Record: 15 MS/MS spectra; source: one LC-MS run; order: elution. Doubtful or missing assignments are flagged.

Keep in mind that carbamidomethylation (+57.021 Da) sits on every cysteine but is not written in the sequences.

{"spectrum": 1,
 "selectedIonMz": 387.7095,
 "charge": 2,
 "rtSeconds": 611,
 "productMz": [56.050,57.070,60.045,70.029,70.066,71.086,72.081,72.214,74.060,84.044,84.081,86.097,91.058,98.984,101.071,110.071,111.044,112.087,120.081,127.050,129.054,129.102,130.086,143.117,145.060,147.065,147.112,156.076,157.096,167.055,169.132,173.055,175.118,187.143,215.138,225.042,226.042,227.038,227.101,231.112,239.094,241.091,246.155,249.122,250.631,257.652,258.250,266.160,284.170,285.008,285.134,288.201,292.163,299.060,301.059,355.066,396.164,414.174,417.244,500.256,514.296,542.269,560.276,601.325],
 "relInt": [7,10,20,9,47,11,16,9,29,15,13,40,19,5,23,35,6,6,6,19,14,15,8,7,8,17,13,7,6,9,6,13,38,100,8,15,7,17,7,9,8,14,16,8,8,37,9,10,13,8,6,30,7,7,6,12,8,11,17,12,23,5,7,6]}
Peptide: GATLADAR
Match confidence: outside chance, 35%
Alternative assignments: none close
Peak labels:
y1 175.118
y2 246.155
a2 101.071
imm(T) 74.060
imm(L/I) 86.097
imm(R-NH3) 112.087

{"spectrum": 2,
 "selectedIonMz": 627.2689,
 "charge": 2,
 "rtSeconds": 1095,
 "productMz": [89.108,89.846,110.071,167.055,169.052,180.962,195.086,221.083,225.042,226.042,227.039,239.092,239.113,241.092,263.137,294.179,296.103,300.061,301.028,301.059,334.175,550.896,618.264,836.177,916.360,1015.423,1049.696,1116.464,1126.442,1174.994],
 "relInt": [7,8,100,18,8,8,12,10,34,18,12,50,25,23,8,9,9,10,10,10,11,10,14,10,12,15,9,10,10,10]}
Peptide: HTVSCEAMYR
Match confidence: probable, 90%
Alternative assignments: none close
Modified residues: only the fixed ones
Calculated monoisotopic mass: 1252.5329 Da
Precursor error: -7.7 ppm
Cleavages seen: 3 of 9
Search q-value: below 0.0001
Peak labels:
y8 1015.423
y9 1116.464
b2 239.113
b8 916.360
parent-H2O 2+ 618.264
imm(H) 110.071

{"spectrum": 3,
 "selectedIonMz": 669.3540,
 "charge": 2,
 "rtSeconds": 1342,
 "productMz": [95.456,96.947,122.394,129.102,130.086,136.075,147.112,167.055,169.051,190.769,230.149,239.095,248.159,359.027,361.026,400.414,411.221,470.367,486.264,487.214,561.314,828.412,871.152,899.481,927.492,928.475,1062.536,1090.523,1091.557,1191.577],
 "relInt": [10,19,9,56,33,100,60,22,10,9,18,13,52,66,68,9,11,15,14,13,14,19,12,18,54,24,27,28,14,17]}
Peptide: SELRPTGSVYTK
Match confidence: secure, 99%
Alternative assignments: none close
Modified residues: none
Calculated monoisotopic mass: 1336.6987 Da
Precursor error: -3.9 ppm
Cleavages seen: 6 of 11
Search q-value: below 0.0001
Peak labels:
y1 147.112
y2 248.159
y3 411.221
y10 2+ 561.314
b4 486.264
b8 828.412
b9 927.492
b11 1191.577
y1-H2O 129.102
y1-NH3 130.086
y2-H2O 230.149
imm(Y) 136.075

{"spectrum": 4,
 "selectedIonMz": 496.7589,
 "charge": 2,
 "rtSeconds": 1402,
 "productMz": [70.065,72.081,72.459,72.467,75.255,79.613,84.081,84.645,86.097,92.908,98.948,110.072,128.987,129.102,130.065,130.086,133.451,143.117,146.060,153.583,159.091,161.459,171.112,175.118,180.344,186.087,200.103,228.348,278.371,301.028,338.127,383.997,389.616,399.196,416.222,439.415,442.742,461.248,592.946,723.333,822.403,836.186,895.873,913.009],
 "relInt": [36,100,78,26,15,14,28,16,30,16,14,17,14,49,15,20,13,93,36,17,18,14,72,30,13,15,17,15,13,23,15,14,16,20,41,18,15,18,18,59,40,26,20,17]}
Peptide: AVVGSYPGSR
Match confidence: secure, 99%
Alternative assignments: none close
Modified residues: none
Calculated monoisotopic mass: 991.5087 Da
Precursor error: -5.5 ppm
Cleavages seen: 4 of 9
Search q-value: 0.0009
Peak labels:
y1 175.118
y4 416.222
y7 723.333
y8 822.403
b2 171.112
y4-NH3 399.196
a2 143.117
imm(P) 70.065
imm(V) 72.081

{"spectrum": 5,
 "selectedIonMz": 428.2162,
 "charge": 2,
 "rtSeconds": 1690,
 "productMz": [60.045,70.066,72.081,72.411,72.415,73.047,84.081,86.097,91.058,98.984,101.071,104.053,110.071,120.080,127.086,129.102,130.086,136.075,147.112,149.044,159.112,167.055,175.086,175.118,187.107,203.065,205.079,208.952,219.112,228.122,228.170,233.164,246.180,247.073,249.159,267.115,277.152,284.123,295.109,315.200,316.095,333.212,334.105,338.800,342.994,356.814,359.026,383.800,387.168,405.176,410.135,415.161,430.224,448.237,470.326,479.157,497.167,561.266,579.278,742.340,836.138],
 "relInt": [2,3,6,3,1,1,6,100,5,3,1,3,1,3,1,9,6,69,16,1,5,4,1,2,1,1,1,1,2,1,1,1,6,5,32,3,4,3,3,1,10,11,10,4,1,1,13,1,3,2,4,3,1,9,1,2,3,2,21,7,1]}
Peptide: LYMDSVK
Match confidence: secure, 99%
Alternative assignments: none close
Modified residues: none
Calculated monoisotopic mass: 854.4208 Da
Precursor error: -3.4 ppm
Cleavages seen: 6 of 6
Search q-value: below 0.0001
Peak labels:
y1 147.112
y2 246.180
y3 333.212
y4 448.237
y5 579.278
y6 742.340
b2 277.152
y1-H2O 129.102
y1-NH3 130.086
y2-H2O 228.170
y3-H2O 315.200
y4-H2O 430.224
y5-H2O 561.266
a2 249.159
internal SV-CO 159.112
internal SV 187.107
internal DS 203.065
internal MD 247.073
internal YM-CO 267.115
internal YM 295.109
internal MDS-H2O 316.095
internal MDS 334.105
internal YMD 410.135
internal YMDS 497.167
imm(S) 60.045
imm(V) 72.081
imm(K-NH3) 84.081
imm(L/I) 86.097
imm(M) 104.053
imm(Y) 136.075

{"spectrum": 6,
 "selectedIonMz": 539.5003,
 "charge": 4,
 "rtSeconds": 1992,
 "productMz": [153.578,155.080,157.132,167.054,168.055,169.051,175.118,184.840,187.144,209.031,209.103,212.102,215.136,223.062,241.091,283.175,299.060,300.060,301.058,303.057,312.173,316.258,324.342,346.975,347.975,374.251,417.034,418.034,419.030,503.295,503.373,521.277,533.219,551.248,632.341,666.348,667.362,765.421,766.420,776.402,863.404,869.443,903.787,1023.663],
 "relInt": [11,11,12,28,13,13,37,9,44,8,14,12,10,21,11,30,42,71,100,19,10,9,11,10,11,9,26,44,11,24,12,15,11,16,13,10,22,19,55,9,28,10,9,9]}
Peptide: IAHDTERDYFMSGEEAKR
Match confidence: probable, 90%
Alternative assignments: none close
Modified residues: none
Calculated monoisotopic mass: 2153.9800 Da
Precursor error: -3.7 ppm
Cleavages seen: 6 of 17
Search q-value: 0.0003
Peak labels:
y1 175.118
y3 374.251
y4 503.295
y5 632.341
y7 776.402
b9 2+ 551.248
a2 157.132

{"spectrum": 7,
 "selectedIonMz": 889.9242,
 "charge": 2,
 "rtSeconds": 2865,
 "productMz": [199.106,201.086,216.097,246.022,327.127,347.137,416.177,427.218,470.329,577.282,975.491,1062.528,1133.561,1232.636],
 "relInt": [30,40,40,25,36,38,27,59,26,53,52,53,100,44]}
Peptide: AESGAMVASSPTIDVESK
Match confidence: probable, 90%
Alternative assignments: none close
Modified residues: none
Calculated monoisotopic mass: 1777.8404 Da
Precursor error: -3.7 ppm
Cleavages seen: 7 of 17
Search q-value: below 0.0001
Peak labels:
y5 577.282
y9 975.491
y10 1062.528
y11 1133.561
y12 1232.636
b2 201.086
b5 416.177
b4-H2O 327.127
internal PT 199.106
internal SGA 216.097
internal SGAM 347.137
internal PTID 427.218

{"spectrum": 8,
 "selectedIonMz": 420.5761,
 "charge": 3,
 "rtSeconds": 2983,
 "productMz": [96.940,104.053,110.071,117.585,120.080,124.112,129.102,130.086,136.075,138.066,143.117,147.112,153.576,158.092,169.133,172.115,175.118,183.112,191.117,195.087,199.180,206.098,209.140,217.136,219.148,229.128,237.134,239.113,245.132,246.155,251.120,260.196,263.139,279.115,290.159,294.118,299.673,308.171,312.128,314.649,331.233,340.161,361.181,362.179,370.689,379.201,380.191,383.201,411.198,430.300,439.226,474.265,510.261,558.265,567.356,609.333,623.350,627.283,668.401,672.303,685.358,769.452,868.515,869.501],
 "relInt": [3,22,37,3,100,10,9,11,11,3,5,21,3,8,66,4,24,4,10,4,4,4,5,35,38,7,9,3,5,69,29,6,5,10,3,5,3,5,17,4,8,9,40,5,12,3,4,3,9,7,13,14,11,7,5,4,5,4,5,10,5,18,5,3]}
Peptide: IMFVTTHVAIK
Match confidence: secure, 99%
Alternative assignments: none close
Modified residues: none
Calculated monoisotopic mass: 1258.7108 Da
Precursor error: -3.4 ppm
Cleavages seen: 9 of 10
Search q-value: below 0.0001
Peak labels:
y1 147.112
y2 260.196
y3 331.233
y4 430.300
y5 567.356
y6 668.401
y7 769.452
y8 868.515
b2 245.132
y1-H2O 129.102
y1-NH3 130.086
a2 217.136
internal HVA 308.171
internal TTH 340.161
internal VTTH 439.226
imm(M) 104.053
imm(H) 110.071
imm(F) 120.080
Another precursor seems to contribute: SSHVFNLLDAR, 3+, precursor 420.22. Ions: y1 175.118, y2 246.155, b3 312.128, y3 361.181, b4 411.198, y4 474.265, b5 558.265, b6 672.303

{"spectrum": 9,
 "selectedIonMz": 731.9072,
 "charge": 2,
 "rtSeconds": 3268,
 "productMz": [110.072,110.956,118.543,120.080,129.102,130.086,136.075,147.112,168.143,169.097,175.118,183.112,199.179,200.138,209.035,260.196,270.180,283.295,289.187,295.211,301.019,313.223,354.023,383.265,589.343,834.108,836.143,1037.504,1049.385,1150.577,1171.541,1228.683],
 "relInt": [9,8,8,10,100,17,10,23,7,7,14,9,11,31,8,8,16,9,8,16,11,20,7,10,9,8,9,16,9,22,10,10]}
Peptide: AKLIEEYQEVLK
Match confidence: probable, 90%
Alternative assignments: none close
Modified residues: none
Calculated monoisotopic mass: 1461.8079 Da
Precursor error: -5.5 ppm
Cleavages seen: 5 of 11
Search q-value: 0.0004
Peak labels:
y1 147.112
y2 260.196
y8 1037.504
b2 200.138
b3 313.223
y1-H2O 129.102
y1-NH3 130.086
b2-NH3 183.112
b3-H2O 295.211
imm(Y) 136.075

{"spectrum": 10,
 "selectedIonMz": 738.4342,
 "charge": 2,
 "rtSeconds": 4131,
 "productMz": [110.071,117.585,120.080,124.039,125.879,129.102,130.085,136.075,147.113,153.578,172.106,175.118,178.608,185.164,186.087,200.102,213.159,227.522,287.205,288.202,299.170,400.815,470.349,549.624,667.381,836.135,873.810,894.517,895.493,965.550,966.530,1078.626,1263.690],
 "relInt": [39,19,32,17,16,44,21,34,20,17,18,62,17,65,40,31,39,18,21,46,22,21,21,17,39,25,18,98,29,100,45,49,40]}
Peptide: LVGQLAGGILHEIR
Match confidence: secure, 99%
Alternative assignments: none close
Modified residues: none
Calculated monoisotopic mass: 1474.8620 Da
Precursor error: -5.5 ppm
Cleavages seen: 7 of 13
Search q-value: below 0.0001
Peak labels:
y1 175.118
y2 288.202
y5 667.381
y8 894.517
y9 965.550
y10 1078.626
y12 1263.690
b2 213.159
a2 185.164
internal GQ 186.087
internal GQL 299.170
imm(H) 110.071

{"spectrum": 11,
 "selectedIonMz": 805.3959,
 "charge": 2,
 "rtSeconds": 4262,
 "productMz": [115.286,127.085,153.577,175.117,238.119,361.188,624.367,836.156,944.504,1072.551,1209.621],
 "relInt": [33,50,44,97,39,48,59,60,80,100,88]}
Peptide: GPM(+15.99)VHQYLQAFFR
Match confidence: probable, 90%
Alternative assignments: none close
Modified residues: oxidation on M3
Calculated monoisotopic mass: 1608.7871 Da
Precursor error: -6.1 ppm
Cleavages seen: 4 of 12
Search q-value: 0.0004
Peak labels:
y1 175.117
y7 944.504
y8 1072.551
y9 1209.621
b3-CH4SO 238.119
a2 127.085

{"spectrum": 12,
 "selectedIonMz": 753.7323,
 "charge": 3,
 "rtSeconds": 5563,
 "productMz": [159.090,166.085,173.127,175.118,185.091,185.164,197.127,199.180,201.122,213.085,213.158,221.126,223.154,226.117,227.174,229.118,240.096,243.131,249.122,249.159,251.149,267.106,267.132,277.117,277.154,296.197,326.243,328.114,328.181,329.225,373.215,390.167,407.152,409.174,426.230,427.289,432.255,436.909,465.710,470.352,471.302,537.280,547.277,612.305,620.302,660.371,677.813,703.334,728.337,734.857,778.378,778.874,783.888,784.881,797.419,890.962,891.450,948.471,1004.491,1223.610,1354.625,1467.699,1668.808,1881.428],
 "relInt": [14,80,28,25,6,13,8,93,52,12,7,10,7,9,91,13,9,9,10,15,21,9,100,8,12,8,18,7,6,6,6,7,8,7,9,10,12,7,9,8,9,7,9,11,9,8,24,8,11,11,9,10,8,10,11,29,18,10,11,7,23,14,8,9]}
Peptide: IIVTPDDKLHLEQYDLVTF
Match confidence: probable, 90%
Alternative assignments: none close
Modified residues: none
Calculated monoisotopic mass: 2258.1835 Da
Precursor error: -3.7 ppm
Cleavages seen: 6 of 18
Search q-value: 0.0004
Peak labels:
y1 166.085
y2 267.132
b2 227.174
b3 326.243
b4 427.289
b15 2+ 890.962
y2-H2O 249.122
a2 199.180
internal VT-CO 173.127
internal PD-CO 185.091
internal IV-CO 185.164
internal VT 201.122
internal PD 213.085
internal IV 213.158
internal LH-CO 223.154
internal DL 229.118
internal LE 243.131
internal LH 251.149
internal PDD 328.114
internal QYD 407.152

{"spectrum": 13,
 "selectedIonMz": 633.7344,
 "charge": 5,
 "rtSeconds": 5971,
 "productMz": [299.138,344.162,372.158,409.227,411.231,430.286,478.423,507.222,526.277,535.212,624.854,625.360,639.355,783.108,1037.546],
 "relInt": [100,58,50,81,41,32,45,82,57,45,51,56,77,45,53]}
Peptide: FAHGIIPESGDPAVPALEAAIAQTAQSLPHR
Match confidence: uncertain, 60%
Alternative assignments: none close
Peak labels:
y3 409.227
y9 1037.546
b5 526.277
b6 639.355

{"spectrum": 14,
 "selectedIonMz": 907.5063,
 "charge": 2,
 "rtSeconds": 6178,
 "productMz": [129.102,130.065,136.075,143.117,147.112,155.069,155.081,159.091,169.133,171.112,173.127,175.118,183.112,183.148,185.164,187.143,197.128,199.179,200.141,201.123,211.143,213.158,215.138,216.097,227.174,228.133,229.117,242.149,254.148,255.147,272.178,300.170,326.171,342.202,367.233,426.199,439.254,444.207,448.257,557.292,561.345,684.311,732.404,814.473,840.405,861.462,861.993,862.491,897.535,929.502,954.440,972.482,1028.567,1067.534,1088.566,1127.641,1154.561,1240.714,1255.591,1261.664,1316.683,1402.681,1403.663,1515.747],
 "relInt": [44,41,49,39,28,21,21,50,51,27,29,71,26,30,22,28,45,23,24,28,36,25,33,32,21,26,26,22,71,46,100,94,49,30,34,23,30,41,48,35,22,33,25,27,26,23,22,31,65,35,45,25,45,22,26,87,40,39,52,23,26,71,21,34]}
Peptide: GLTLLDLVQEGNIGLMK
Match confidence: secure, 99%
Alternative assignments: none close
Modified residues: none
Calculated monoisotopic mass: 1813.0019 Da
Precursor error: -2.1 ppm
Cleavages seen: 7 of 16
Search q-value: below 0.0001
Peak labels:
y1 147.112
y4 448.257
y5 561.345
y7 732.404
y10 1088.566
y12 1316.683
b2 171.112
y1-H2O 129.102
y9-NH3 972.482
b3-H2O 254.148
b4-H2O 367.233
a2 143.117

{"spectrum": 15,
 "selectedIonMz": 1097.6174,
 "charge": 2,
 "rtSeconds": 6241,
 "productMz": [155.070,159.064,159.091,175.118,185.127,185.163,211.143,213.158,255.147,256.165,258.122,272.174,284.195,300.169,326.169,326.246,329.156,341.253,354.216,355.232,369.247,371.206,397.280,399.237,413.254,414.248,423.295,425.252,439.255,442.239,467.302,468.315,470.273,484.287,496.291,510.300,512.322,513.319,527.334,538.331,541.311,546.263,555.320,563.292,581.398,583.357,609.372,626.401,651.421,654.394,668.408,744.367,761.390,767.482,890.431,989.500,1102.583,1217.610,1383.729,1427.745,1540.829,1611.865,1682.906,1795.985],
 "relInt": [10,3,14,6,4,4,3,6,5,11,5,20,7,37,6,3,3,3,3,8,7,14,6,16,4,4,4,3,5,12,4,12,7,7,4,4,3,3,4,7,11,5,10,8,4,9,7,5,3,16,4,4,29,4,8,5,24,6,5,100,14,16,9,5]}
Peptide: WLVLAALPIDLVEPTPYQR
Match confidence: secure, 99%
Alternative assignments: none close
Modified residues: none
Calculated monoisotopic mass: 2193.2198 Da
Precursor error: +0.2 ppm
Cleavages seen: 13 of 18
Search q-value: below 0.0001
Peak labels:
y1 175.118
y4 563.292
y6 761.390
y7 890.431
y8 989.500
y9 1102.583
y10 1217.610
y12 1427.745
y13 1540.829
y14 1611.865
y15 1682.906
y16 1795.985
b2 300.169
b3 399.237
b4 512.322
b5 583.357
b6 654.394
b7 767.482
y4-NH3 546.263
y6-NH3 744.367
a2 272.174
a6 626.401
internal LA 185.127
internal LV-CO 185.163
internal LP 211.143
internal LV 213.158
internal LAA 256.165
internal VLA 284.195
internal PID 326.169
internal VLAA 355.232
internal LAAL 369.247
internal LVLA 397.280
internal LPID 439.255
imm(W) 159.091

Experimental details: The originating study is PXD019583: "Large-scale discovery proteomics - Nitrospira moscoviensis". Derived from Nitrospira moscoviensis. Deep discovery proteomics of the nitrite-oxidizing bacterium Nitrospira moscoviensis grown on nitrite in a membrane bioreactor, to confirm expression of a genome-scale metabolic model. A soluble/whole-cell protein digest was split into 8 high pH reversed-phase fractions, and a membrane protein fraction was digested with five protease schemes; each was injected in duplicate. Recorded for this sample: run type: fraction series; strain: M-1; genome: NZ_CP011801.1; material: cells; medium: NOB mineral salts medium with nitrite; setting: membrane bioreactor, steady state; extract: soluble protein fraction, high pH reversed-phase fractionated; fraction: high pH fraction 8. Digestion: trypsin. MS/MS acquired on Q Exactive.